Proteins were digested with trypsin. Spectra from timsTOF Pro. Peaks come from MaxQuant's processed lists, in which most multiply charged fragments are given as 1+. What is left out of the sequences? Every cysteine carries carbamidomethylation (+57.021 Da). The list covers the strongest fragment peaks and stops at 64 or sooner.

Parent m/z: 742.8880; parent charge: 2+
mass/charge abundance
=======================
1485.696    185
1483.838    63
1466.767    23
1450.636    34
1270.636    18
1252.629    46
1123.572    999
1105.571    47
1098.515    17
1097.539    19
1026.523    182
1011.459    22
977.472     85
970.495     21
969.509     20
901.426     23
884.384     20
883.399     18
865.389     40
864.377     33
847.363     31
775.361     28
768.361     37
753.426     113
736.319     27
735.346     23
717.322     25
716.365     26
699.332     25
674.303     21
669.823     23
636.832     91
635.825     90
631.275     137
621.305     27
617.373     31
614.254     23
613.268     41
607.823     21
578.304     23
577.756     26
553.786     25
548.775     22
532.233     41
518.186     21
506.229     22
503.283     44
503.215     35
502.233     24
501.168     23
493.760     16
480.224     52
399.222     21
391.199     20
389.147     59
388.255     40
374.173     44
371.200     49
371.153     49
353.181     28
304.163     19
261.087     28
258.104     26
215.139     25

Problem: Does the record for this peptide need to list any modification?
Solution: None to report.

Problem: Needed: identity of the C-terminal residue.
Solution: K, lysine.

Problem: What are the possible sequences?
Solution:
- TLFPGTDHIDQLK: very strong

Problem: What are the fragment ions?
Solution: {"215.139": "b2", "388.255": "y3", "503.283": "y4", "635.825": "y11²⁺", "753.426": "y6", "969.509": "y8", "1026.523": "y9", "1105.571": "y10-H2O", "1123.572": "y10", "1252.629": "y11-H2O", "1270.636": "y11"}

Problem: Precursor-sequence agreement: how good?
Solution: The m/z calculates to 742.8908, so the error is -3.8 ppm.

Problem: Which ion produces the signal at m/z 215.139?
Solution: The peak at m/z 215.139 comes from b2, that is, the first 2 residues (TL), charge 1+.